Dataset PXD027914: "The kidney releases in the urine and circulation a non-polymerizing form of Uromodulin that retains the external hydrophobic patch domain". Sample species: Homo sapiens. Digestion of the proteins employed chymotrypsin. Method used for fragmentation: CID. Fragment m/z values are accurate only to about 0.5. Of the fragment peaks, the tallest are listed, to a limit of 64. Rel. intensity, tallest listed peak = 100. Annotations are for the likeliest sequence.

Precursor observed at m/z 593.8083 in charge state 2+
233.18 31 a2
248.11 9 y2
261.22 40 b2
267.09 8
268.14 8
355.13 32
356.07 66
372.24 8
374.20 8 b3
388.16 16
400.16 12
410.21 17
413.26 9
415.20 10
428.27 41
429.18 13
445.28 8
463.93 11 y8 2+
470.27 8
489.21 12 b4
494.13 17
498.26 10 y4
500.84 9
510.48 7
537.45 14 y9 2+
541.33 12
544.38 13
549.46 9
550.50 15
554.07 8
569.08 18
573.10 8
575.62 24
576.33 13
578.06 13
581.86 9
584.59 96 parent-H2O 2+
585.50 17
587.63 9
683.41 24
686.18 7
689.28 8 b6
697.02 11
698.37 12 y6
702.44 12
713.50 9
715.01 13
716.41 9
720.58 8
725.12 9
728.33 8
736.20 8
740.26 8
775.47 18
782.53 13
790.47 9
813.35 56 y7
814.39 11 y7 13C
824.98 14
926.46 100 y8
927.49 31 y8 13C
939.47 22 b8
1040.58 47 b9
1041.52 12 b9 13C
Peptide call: IFIDEAHITQ
Probability: 0.99
PTMs: none
Elemental formula: C54H83N13O17
Monoisotopic mass: 1185.6030 Da
Mass error: -0.8 ppm
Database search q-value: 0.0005
Precursor neutral mass: 1185.602 Da
Order not shown by the fragments: E5-A6, H7-I8